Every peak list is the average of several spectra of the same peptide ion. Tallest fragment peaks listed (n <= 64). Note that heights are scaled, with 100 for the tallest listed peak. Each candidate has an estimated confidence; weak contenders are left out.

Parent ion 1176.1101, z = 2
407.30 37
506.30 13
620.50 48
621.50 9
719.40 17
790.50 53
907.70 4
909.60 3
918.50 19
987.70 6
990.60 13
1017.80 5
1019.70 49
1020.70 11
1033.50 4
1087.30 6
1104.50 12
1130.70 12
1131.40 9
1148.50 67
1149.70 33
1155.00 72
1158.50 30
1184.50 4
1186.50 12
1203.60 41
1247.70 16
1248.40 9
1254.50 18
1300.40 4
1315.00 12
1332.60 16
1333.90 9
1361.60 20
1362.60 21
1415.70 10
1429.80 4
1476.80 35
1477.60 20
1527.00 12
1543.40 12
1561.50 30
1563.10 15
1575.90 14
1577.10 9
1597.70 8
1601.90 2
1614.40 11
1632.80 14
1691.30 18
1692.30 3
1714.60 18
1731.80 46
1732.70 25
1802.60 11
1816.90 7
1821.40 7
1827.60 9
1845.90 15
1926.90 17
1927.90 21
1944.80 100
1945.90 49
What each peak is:
407.30	y3 +FLK
506.30	y4 +V
620.50	y5 +N
719.40	y6 +V
790.50	y7 +A
918.50	y8 +Q
1148.50	y10 +ET
1247.70	y11 +V
1361.60	y12 +N
1476.80	y13 +D
1575.90	y14 +V
990.60	b9
1104.50	b10 +N
1203.60	b11 +V
1332.60	b12 +E
1561.50	b14 +TQ
1632.80	b15 +A
1731.80	b16 +V
1845.90	b17 +N
1944.80	b18 +V
1130.70	y10-H2O
1087.30	b10-NH3
1186.50	b11-NH3
1415.70	b13-H2O
1926.90	b18-H2O
1019.70	y9 or y18^2+
621.50	y5 isotope
1149.70	y10 isotope
1362.60	y12 isotope
1577.10	y14 isotope
1732.70	b16 isotope
1945.90	b18 isotope
Leading candidate: SLLFAEDVDNVETQAVNVFLK (firm, 99%)
Mods: none; Formula: C106H167N25O35; Calculated monoisotopic mass: 2350.2056 Da; Organism: Schizosaccharomyces pombe; Order taken from the database: S1-D7, F19-K21

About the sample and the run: Organism(s): Schizosaccharomyces pombe. Fragmented by CID. Expect fragment mass errors of up to 0.5 m/z.